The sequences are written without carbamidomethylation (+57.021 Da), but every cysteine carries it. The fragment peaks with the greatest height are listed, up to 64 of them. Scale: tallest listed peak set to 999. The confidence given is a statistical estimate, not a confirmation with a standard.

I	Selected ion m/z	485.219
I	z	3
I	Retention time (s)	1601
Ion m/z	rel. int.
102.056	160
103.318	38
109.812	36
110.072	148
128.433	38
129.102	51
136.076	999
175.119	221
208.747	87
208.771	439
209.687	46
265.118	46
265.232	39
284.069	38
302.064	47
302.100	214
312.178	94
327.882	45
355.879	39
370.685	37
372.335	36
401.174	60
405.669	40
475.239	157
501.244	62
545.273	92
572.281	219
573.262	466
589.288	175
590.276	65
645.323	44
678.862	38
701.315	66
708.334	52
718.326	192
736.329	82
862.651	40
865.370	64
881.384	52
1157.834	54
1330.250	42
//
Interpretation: RN[Deamidated]ETAYENYHR
Confidence: very likely, 95%
Mods: deamidation on N2 | Molecular formula: C61H88N20O22 | Monoisotopic mass: 1452.6382 Da | Backbone bonds with an ion: 7 of 10 | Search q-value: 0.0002 | Measured neutral mass: 1452.635 Da | Residues whose order the peaks leave open: R1-E3, T4-A5
Labelled peaks:
* 102.056 = immonium E
* 110.072 = immonium H
* 136.076 = immonium Y
* 175.119 = y1
* 312.178 = y2
* 401.174 = b3
* 475.239 = y3
* 573.262 = b5
* 589.288 = y4
* 708.334 = a6
* 718.326 = y5
* 736.329 = b6
* 865.370 = b7
* 881.384 = y6

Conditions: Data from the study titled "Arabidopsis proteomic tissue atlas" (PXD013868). Sample organism: Arabidopsis thaliana. Conditions of this sample: strain: Columbia-0; genotype: wild type. Enzyme used for proteolysis: trypsin. Precursors were fragmented using HCD; instrument: Q Exactive HF.